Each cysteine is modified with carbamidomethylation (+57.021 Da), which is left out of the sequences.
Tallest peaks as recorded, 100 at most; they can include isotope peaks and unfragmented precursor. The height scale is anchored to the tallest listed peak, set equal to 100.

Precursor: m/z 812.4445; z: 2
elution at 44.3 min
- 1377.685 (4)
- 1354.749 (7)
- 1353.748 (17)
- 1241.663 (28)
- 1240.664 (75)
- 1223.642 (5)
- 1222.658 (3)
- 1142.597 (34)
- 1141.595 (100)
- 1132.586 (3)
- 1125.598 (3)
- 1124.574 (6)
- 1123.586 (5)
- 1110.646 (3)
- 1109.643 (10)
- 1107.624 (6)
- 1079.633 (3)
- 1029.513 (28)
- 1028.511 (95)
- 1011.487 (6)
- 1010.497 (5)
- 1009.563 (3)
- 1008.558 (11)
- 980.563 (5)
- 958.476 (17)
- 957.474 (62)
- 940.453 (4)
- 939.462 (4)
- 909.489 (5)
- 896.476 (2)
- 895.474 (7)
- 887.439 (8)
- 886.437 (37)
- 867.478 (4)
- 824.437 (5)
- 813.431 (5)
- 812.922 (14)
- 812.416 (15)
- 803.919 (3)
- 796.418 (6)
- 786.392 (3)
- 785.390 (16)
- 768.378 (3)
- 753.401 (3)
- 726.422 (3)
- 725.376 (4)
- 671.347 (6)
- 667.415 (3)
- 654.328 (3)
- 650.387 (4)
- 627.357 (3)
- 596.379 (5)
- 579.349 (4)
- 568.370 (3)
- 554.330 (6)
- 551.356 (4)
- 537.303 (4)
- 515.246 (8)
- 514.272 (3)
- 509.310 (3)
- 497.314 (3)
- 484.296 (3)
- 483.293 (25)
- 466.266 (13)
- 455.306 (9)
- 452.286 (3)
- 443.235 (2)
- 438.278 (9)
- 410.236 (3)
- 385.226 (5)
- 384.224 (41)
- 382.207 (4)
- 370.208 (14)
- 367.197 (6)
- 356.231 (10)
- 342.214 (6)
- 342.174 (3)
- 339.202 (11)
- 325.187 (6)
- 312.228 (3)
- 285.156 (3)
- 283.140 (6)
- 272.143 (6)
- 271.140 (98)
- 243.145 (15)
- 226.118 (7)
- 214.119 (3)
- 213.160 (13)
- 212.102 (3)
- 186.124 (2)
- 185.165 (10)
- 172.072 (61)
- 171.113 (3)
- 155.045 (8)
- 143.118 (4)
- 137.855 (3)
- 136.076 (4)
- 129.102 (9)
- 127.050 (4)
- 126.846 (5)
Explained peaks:
mz,ion
515.246,y(5)+
671.347,y(6)+
785.390,y(7)+
886.437,y(8)+
957.474,y(9)+
1028.511,y(10)+
1141.595,y(11)+
1240.664,y(12)+
1353.748,y(13)+
172.072,b(2)+
271.140,b(3)+
384.224,b(4)+
483.293,b(5)+
596.379,b(6)+
667.415,b(7)+
1109.643,b(11)+
939.462,y(9)-H2O+
940.453,y(9)-NH3+
1010.497,y(10)-H2O+
1011.487,y(10)-NH3+
1123.586,y(11)-H2O+
1124.574,y(11)-NH3+
1222.658,y(12)-H2O+
1223.642,y(12)-NH3+
155.045,b(2)-NH3+
367.197,b(4)-NH3+
466.266,b(5)-NH3+
579.349,b(6)-NH3+
650.387,b(7)-NH3+
243.145,a(3)+
356.231,a(4)+
143.118,int AV-CO
171.113,int AV
185.165,int VI-CO
186.124,int NV-CO
212.102,int PN
213.160,int VI
214.119,int NV
283.140,int PNA
285.156,int NAV
312.228,int VIV
382.207,int PNAV
443.235,int ATNR
272.143,b(3)+ isotope
385.226,b(4)+ isotope
484.296,b(5)+ isotope
786.392,y(7)+ isotope
887.439,y(8)+ isotope
958.476,y(9)+ isotope
1029.513,y(10)+ isotope
1110.646,b(11)+ isotope
1142.597,y(11)+ isotope
1241.663,y(12)+ isotope
1354.749,y(13)+ isotope
Best match: GNVIVIAATNRPNAVD
Confidence: 99%
Formula: C69H118N22O23; Calculated mass: 1622.8740 Da; Precursor error: +0.3 ppm; Share of listed intensity explained: 80%; Backbone bonds with an ion: 10 of 15; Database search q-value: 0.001

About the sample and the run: Sample details: organism: Metallosphaera javensis; material: whole cells; treatment: none (host monoculture). Protease used: trypsin. Run on Orbitrap Exploris 480, fragmented with HCD.